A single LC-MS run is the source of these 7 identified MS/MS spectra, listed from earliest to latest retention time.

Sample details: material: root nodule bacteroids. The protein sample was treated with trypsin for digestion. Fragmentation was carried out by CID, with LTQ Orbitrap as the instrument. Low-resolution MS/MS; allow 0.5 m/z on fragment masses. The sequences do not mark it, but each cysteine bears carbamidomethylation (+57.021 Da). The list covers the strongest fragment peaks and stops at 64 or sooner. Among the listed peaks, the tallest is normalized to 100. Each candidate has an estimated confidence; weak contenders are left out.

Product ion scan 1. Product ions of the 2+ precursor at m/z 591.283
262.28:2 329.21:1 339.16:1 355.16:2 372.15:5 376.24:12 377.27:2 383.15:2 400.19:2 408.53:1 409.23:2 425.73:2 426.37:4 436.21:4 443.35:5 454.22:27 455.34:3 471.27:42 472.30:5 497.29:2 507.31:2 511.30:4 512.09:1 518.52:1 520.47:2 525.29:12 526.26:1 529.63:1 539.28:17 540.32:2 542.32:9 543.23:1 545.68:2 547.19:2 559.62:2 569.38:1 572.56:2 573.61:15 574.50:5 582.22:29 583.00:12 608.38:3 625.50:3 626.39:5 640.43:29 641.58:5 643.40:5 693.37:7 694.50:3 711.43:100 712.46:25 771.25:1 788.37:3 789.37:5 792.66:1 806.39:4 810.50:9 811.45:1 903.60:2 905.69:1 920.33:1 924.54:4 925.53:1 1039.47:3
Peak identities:
711.43: y6
471.27: b5
640.43: y5
582.22: precursor-H2O²⁺
454.22: b5-NH3
712.46: y6 iso1
539.28: y4
376.24: y3
525.29: b6-NH3
810.50: y7
542.32: b6
693.37: y6-H2O
626.39: b7-NH3
641.58: y5 iso1
443.35: a5
789.37: b8-NH3
472.30: b5 iso1
372.15: b4
643.40: b7
806.39: b8
924.54: y8
511.30: y9-H2O²⁺
694.50: y6-H2O iso1
1039.47: y9
625.50: b7-H2O
788.37: b8-H2O
455.34: b5-NH3 iso1
540.32: y4 iso1
377.27: y3 iso1
811.45: y7 iso1
526.26: b6-NH3 iso1
925.53: y8 iso1
543.23: b6 iso1
Leading candidate: AADNVATYNSR - almost certain
Backbone bonds with an ion: 7 of 10

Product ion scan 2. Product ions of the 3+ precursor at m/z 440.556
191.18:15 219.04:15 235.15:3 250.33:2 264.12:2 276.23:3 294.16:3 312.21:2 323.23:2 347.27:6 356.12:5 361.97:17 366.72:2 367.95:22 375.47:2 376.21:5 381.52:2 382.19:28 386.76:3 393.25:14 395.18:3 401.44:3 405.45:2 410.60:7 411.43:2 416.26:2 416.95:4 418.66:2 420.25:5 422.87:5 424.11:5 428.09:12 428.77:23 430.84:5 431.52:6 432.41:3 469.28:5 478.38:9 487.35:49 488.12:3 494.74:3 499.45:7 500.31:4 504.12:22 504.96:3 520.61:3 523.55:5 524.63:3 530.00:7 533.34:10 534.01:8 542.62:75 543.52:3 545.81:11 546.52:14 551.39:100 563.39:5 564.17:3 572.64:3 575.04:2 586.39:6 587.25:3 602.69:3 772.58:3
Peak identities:
551.39: y10²⁺
487.35: y9²⁺
367.95: y10³⁺
219.04: b2
191.18: a2
393.25: y7²⁺
478.38: y9-H2O²⁺
Leading candidate: AFQSTPSAAHFR - highly likely
Backbone bonds with an ion: 3 of 11

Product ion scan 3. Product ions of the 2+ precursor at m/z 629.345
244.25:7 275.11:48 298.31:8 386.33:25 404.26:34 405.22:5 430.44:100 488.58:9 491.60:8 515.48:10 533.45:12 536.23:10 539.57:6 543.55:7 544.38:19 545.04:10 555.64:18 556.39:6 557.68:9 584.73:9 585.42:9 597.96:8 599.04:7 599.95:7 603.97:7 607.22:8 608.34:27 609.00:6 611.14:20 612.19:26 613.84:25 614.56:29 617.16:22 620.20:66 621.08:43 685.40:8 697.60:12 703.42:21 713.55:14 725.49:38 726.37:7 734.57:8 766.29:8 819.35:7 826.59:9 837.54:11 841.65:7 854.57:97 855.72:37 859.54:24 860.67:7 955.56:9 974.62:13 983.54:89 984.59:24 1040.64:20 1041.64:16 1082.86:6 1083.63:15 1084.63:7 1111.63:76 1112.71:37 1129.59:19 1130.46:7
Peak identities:
430.44: y8²⁺
854.57: b8
983.54: b9
1111.63: b11
620.20: precursor-H2O²⁺
275.11: y3
725.49: b7
1112.71: b11 iso1
855.72: b8 iso1
404.26: y4
386.33: y4-H2O
859.54: y8
984.59: b9 iso1
703.42: y7
1040.64: b10
544.38: y10²⁺
1041.64: b10 iso1
1083.63: a11
974.62: y9
533.45: y5
837.54: b8-NH3
955.56: a9
685.40: y7-H2O
860.67: y8 iso1
726.37: b7 iso1
841.65: y8-H2O
556.39: b11²⁺
405.22: y4 iso1
Leading candidate: GLIDRGIEEGAK - almost certain
Backbone bonds with an ion: 9 of 11

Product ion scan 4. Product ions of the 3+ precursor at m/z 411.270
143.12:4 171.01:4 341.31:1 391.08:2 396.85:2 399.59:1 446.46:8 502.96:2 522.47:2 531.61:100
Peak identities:
531.61: y10²⁺
446.46: y8²⁺
171.01: b2
143.12: a2
522.47: y10-H2O²⁺
Leading candidate: AVGLVLPHLKGK - highly likely
Backbone bonds with an ion: 2 of 11
Organism: Rhizobium leguminosarum

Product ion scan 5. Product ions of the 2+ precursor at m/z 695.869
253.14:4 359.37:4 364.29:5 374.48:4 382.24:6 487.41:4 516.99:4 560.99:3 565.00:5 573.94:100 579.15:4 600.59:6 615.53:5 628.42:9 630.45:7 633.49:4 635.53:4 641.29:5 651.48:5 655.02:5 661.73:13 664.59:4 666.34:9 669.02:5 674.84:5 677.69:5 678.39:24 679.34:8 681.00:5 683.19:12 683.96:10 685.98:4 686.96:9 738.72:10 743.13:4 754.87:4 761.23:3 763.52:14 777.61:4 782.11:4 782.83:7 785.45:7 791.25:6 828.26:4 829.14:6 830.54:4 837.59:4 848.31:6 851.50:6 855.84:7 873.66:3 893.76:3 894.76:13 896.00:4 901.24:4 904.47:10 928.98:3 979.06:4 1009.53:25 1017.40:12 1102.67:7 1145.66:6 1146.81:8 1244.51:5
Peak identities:
573.94: y9²⁺
1009.53: y8
763.52: y6
894.76: y7
1017.40: b8
904.47: b7
686.96: precursor-H2O²⁺
628.42: b5
1146.81: y9
630.45: y10²⁺
1145.66: b9
382.24: b3
600.59: y5
364.29: b3-H2O
487.41: y4
374.48: y3
Leading candidate: MIHDMYLLQVK - almost certain
Backbone bonds with an ion: 9 of 10

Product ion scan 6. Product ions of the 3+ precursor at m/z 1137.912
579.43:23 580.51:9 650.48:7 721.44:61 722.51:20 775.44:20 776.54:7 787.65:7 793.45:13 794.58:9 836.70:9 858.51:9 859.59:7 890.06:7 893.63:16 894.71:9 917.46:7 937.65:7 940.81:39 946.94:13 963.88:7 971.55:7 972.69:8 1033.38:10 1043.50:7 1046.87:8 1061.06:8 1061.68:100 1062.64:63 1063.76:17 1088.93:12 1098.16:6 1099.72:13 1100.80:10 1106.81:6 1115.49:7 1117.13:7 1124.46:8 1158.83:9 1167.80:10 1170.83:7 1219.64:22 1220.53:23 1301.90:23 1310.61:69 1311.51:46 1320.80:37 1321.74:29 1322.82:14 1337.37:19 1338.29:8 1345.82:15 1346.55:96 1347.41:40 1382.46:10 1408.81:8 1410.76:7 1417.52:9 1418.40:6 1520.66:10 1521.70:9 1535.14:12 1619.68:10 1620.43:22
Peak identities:
1061.68: y11
1346.55: b26²⁺
1310.61: y26²⁺
1062.64: y11 iso1
721.44: y7
1320.80: y14
1321.74: y14 iso1
579.43: y5
1219.64: y13
775.44: b7-H2O
893.63: y9
1345.82: y27²⁺
793.45: b7
946.94: b17²⁺
1619.68: b32²⁺
1417.52: b28²⁺
580.51: y5 iso1
894.71: y9 iso1
836.70: y8
794.58: b7 iso1
1046.87: b19²⁺
1124.46: b10
917.46: y19²⁺
650.48: y6
776.54: b7-H2O iso1
1043.50: y11-H2O
937.65: b17-H2O²⁺
Leading candidate: (pyro)-QGFYDKAPYAGRELAIQSLTASPAGDAAPHGIR - almost certain
Backbone bonds with an ion: 14 of 32

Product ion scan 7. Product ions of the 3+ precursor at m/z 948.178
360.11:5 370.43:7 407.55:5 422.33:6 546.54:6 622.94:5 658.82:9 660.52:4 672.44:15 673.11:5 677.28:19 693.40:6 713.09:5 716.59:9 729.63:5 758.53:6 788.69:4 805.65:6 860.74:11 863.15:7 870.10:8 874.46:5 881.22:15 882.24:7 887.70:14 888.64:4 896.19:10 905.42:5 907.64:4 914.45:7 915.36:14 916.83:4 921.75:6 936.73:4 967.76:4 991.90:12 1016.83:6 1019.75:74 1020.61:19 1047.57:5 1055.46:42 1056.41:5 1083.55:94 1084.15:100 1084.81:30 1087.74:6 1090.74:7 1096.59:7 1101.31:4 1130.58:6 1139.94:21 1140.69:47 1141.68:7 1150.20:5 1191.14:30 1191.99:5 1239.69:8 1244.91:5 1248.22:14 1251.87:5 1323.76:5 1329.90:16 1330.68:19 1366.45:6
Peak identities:
1083.55: y20²⁺
1019.75: y18²⁺
1055.46: y19²⁺
1191.14: y22²⁺
1139.94: y21²⁺
677.28: b6
1329.90: y24²⁺
672.44: y12²⁺
1248.22: y23²⁺
915.36: y8 or b17²⁺
622.94: y11²⁺
Leading candidate: LAYDTLGAFDYVGLVTEVPMTIVARK - highly likely
Backbone bonds with an ion: 9 of 25
Organism: Rhizobium leguminosarum